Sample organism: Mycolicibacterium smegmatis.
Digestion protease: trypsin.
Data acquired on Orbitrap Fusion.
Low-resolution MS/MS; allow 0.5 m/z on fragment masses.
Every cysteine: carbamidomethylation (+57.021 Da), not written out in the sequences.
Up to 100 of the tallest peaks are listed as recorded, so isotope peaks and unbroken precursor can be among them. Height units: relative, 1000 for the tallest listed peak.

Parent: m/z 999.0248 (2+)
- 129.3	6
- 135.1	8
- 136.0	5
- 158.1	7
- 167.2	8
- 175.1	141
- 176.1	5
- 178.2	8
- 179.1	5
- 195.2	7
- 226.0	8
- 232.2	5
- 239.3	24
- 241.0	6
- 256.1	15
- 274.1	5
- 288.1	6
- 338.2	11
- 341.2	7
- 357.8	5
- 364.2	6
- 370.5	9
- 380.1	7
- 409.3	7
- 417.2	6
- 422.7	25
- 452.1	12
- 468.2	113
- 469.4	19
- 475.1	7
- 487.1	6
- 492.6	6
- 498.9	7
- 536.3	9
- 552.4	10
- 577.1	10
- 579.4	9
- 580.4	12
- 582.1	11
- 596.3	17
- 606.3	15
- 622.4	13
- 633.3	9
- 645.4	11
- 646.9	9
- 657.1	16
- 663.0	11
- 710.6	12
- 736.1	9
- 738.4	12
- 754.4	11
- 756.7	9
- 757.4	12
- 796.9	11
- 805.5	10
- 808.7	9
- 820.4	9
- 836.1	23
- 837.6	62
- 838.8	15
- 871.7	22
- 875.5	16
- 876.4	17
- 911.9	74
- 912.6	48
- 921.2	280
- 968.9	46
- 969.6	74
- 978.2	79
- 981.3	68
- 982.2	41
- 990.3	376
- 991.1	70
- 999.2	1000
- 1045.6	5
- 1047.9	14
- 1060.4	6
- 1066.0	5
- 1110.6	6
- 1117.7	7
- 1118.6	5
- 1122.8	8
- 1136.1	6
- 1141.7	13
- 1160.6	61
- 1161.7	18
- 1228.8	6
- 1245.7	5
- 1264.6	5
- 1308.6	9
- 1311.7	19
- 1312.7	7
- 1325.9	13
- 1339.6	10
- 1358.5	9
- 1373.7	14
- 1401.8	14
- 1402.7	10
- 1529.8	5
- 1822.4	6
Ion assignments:
  175.1 y_1 +R
  738.4 y_7
  837.6 y_8 +V
  256.1 b_2 +VR
  468.2 b_4 +PD
  1160.6 b_11
  911.9 b_18^2
  820.4 y_8-NH3
  239.3 b_2-NH3
  1373.7 a_14
  990.3 prec-H2O^2
  469.4 b_4+i
  838.8 y_8+i
  1161.7 b_11+i
Match: VRPDQHGPSADVAAPPARR 99%
Molecular formula: C84H137N31O26; Mass error: -0.0 ppm; Matched intensity: 28%; Bond coverage: 5 of 18; Measured neutral mass: 1996.035 Da; Residues whose order the peaks leave open: V1-R2, P3-D4, Q5-D11, A13-R18